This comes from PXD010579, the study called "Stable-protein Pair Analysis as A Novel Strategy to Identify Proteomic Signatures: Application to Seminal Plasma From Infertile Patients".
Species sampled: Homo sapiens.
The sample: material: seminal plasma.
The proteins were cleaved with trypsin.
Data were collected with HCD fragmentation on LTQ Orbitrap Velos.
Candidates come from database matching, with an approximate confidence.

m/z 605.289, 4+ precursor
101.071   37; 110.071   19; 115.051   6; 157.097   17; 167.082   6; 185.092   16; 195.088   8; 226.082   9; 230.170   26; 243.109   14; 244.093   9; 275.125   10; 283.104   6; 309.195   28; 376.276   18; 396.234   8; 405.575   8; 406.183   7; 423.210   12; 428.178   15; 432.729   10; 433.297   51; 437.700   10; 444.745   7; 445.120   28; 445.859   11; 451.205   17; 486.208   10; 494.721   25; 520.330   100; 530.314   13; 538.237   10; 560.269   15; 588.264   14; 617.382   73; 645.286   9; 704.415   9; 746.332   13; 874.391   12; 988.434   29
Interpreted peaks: 376.276 (y1), 433.297 (y2), 520.330 (y3), 617.382 (y4), 309.195 (y4^2), 704.415 (y5), 115.051 (b2), 243.109 (b3), 451.205 (b5), 588.264 (b6), 645.286 (b7), 746.332 (b8), 874.391 (b9), 437.700 (b9^2), 988.434 (b10), 494.721 (b10^2), 226.082 (b3-NH3), 486.208 (b10-NH3^2), 423.210 (a5), 560.269 (a6), 157.097 (int. PS-CO), 167.082 (int. PS-H2O), 185.092 (int. PS), 195.088 (int. HG), 244.093 (int. QD), 275.125 (int. HH), 428.178 (int. PSQD), 101.071 (imm(Q)), 110.071 (imm(H)), 230.170 (whole tag)
Call: GGQAHHGTQNPSQDQGNSPSGK[TMT6plex]
Confidence: very strong, 99%
Modified residues: a TMT 6/10/11-plex tag on K22 | Backbone bonds with an ion: 13 of 21 | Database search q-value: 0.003 | Protein match: Semenogelin-2 (SEMG2, Q02383) | Residues: 132-153